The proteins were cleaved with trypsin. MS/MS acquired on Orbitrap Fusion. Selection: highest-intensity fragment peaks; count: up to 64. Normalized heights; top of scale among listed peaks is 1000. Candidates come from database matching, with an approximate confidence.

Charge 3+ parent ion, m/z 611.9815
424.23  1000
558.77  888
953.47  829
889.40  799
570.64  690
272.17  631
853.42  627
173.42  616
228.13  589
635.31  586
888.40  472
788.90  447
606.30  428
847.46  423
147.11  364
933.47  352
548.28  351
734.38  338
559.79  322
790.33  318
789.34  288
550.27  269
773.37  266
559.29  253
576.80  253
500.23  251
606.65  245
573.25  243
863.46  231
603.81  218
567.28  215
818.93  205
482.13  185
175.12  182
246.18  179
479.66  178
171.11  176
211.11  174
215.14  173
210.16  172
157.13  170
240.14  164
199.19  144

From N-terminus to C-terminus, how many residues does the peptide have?
17 residues long.

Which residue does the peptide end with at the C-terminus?
Arginine, R.

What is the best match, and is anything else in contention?
KEEAESVKAQVSANSTR, near certain

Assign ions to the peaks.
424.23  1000 unassigned
558.77  888 unassigned
953.47  829 unassigned
889.40  799 unassigned
570.64  690 unassigned
272.17  631 unassigned
853.42  627 y16 2+
173.42  616 unassigned
228.13  589 unassigned
635.31  586 y6
888.40  472 unassigned
788.90  447 y15 2+
606.30  428 precursor-NH3 3+
847.46  423 unassigned
147.11  364 unassigned
933.47  352 y9
548.28  351 y5
734.38  338 y7
559.79  322 unassigned
790.33  318 unassigned
789.34  288 unassigned
550.27  269 unassigned
773.37  266 b7
559.29  253 unassigned
576.80  253 unassigned
500.23  251 unassigned
606.65  245 unassigned
573.25  243 unassigned
863.46  231 unassigned
603.81  218 unassigned
567.28  215 unassigned
818.93  205 unassigned
482.13  185 unassigned
175.12  182 y1
246.18  179 unassigned
479.66  178 unassigned
171.11  176 unassigned
211.11  174 unassigned
215.14  173 unassigned
210.16  172 unassigned
157.13  170 unassigned
240.14  164 b2-H2O
199.19  144 unassigned

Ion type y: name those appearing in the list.
y1, y5, y6, y7, y9, y15 and y16.

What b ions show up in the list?
b7.

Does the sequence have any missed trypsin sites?
The enzyme failed to cut after K1 and K8, giving a count of 2.

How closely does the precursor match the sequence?
The computed m/z is 611.9815; the error is therefore -0.1 ppm.